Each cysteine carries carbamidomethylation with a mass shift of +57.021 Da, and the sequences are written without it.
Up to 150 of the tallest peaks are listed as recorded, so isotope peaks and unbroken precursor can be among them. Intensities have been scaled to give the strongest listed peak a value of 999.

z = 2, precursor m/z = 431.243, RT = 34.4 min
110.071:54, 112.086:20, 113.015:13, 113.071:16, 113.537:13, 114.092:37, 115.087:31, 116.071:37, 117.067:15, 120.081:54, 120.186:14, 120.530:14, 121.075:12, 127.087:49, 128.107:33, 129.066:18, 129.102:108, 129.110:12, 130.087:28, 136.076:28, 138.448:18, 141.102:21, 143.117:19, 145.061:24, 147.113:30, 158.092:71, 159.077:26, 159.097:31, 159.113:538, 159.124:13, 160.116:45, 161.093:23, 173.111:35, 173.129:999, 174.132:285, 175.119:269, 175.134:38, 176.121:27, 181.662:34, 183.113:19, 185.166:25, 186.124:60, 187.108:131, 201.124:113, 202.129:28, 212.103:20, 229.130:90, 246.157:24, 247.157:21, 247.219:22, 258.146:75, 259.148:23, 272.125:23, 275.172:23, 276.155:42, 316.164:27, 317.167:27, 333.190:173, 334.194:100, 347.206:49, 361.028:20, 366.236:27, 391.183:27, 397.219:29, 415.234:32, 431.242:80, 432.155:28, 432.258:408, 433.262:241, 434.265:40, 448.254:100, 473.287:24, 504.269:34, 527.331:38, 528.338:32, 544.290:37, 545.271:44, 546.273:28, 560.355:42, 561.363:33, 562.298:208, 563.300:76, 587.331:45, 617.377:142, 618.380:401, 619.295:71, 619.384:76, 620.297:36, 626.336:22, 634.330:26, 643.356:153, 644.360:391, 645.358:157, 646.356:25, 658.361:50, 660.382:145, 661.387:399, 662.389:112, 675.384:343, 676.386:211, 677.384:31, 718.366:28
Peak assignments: y1 +R = 175.119, y2 +A = 246.157, y3 +T = 347.206, y4 +T = 448.254, y5 +N = 562.298, y6 +L = 675.384, b2 +SV = 187.108, y1-NH3 = 158.092, y2-NH3 = 229.130, y5-H2O = 544.290, y5-NH3 = 545.271, y6-NH3 = 658.361, a2 = 159.113, Imm-R-NH3 = 112.086, a2 13C = 160.116, y1 13C = 176.121, y5-NH3 13C = 546.273, y5 13C = 563.300, y6 13C = 676.386, y6 13C2 = 677.384
Potential peptides:
* SVLNTTAR, confident
Formula: C35H64N12O13
Theoretical neutral mass: 860.4716 Da
Matched intensity: 27%
Stretches of unproven order: S1-V2

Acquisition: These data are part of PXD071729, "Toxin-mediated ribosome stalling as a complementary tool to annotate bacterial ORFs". The sample originates from Mycobacterium tuberculosis H37Rv. The proteins had been digested by trypsin. MS instrument: Orbitrap Eclipse.